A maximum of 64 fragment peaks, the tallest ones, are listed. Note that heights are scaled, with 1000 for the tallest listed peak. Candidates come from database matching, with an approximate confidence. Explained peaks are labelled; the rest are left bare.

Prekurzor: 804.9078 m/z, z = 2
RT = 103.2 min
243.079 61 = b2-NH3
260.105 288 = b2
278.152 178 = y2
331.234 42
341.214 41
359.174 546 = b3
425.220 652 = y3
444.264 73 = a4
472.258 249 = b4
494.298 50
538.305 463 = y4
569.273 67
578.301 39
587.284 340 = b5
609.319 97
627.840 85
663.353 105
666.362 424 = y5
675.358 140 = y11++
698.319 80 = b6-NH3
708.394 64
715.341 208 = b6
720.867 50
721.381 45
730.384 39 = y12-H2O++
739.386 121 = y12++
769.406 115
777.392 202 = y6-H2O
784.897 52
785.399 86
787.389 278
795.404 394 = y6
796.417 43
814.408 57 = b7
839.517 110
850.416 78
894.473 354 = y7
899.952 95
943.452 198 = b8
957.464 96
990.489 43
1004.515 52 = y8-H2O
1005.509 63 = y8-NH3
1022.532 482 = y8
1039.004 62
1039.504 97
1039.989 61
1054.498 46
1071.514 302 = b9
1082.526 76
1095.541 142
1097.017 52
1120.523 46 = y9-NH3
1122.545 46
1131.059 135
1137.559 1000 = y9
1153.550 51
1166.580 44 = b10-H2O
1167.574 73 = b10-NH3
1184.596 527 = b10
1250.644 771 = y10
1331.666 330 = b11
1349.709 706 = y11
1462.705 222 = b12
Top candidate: MQVLDQVEQLFMK
Match probability: 0.99
PTMs: none; Precursor error: -2.5 ppm; Explained intensity: 80%; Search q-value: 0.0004; Observed mass: 1607.801 Da; Order not shown by the fragments: none

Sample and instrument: The protein sample was treated with trypsin for digestion. Instrument used: LTQ Orbitrap Velos. Fragmentation used: CID.